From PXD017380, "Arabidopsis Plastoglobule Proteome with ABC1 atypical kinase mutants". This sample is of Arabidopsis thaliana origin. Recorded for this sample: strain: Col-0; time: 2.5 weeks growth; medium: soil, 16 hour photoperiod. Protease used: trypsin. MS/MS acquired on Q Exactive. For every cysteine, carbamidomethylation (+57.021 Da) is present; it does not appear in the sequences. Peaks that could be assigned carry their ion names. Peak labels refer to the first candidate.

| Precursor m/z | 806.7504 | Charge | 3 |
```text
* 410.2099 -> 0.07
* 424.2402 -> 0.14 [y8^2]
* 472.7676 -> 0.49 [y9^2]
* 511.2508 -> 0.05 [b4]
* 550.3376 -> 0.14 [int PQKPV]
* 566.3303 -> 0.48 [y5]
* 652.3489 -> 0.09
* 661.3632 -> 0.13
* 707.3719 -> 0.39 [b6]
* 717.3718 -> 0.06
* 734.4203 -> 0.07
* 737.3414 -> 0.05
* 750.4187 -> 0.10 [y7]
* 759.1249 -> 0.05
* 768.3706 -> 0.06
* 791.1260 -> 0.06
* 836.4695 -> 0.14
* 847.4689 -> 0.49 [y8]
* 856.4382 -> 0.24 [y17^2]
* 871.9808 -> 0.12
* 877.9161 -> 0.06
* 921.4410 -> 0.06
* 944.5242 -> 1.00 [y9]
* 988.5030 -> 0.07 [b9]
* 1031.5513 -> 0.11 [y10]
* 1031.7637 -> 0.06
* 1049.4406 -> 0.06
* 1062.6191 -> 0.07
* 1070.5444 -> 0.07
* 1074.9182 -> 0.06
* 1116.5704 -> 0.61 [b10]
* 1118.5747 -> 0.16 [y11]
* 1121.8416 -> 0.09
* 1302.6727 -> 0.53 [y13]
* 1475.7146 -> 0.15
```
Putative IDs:
1. [Formyl]-EPQKPVPPSQPSSSPPPSPPPQK [0.30]
2. another sequence or form [0.70]